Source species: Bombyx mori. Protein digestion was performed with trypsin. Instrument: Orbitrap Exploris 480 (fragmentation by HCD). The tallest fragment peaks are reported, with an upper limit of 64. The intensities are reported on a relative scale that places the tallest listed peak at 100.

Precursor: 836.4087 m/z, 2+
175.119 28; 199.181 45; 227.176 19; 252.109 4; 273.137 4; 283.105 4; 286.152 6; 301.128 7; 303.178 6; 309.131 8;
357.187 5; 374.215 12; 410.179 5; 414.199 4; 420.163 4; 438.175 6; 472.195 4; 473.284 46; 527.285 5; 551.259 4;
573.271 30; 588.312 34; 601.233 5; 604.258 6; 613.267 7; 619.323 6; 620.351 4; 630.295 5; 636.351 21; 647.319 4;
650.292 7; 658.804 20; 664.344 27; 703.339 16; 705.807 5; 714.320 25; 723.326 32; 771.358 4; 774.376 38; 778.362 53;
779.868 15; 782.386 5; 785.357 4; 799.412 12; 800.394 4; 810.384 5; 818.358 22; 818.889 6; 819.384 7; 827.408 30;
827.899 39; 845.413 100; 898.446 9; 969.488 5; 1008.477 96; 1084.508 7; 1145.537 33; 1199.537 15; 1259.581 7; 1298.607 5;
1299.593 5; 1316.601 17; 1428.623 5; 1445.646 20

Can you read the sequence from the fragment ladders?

Charge 2+ and m/z 836.4087 put the neutral mass of the precursor at 1670.803 Da.

Series: y; read from: C-terminus; start: water plus a proton (19.018):
y1 175.119: +156.101 = R
y2 303.178: +128.059 = Q
y3 374.215: +71.037 = A
y4 473.284: +99.069 = V
y5 588.312: +115.028 = D
y6 703.339: +115.027 = D
y7 774.376: +71.037 = A
y8 845.413: +71.037 = A
y9 1008.477: +163.064 = Y
y10 1145.537: +137.060 = H
y11 1259.581: +114.044 = N
y12 1316.601: +57.020 = G
y13 1445.646: +129.045 = E
Delta mass, final y ion to intact peptide (MH+): 226.16 = maybe L/I + L/I

b series (read from the N-terminus; start 1.007, a proton):
b2 227.176: +226.169 = maybe L/I + L/I
b(n) 527.285: +300.109 = a gap that may be H + Y, or N + W (this step gives no order)
b(n) 664.344: +137.059 = H
b(n) 827.408: +163.064 = Y
b(n) 898.446: +71.038 = A
b(n) 969.488: +71.042 = A
b(n) 1084.508: +115.020 = D
b(n) 1199.537: +115.029 = D
b(n) 1298.607: +99.070 = V
Gap between the last b ion and the whole peptide (MH+, less water): 355.19 = an open gap

Sequence with mass gaps: (226.169 Da)EGNHYAADDVAQR.

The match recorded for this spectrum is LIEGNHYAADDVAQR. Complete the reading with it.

LI accounts for the 226.169 gap (calc. 226.168).
Whole peptide: calculated 1670.801 Da, measured 1670.803.

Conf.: firm, 99%
Matched peaks: y1+ = 175.119; y2+ = 303.178; y3+ = 374.215; y4+ = 473.284; y5+ = 588.312; y6+ = 703.339; y7+ = 774.376; y8+ = 845.413; y9+ = 1008.477; y10+ = 1145.537; y10++ = 573.271; y11+ = 1259.581; y11++ = 630.295; y12+ = 1316.601; y12++ = 658.804; y13+ = 1445.646; y13++ = 723.326; y14++ = 779.868; b2+ = 227.176; b5+ = 527.285; b6+ = 664.344; b7+ = 827.408; b8+ = 898.446; b9+ = 969.488; b10+ = 1084.508; b11+ = 1199.537; b12+ = 1298.607; y2-NH3+ = 286.152; y3-NH3+ = 357.187; y12-NH3++ = 650.292; y13-NH3+ = 1428.623; y13-H2O++ = 714.320; y14-NH3++ = 771.358; b6-NH3+ = 647.319; b7-NH3+ = 810.384; a2+ = 199.181; a6+ = 636.351; a7+ = 799.412; prec-NH3++ = 827.899; internal NH = 252.109; internal HY-CO = 273.137; internal HY = 301.128; internal GNH = 309.131; internal IEGN = 414.199; internal EGNH = 438.175; internal GNHY = 472.195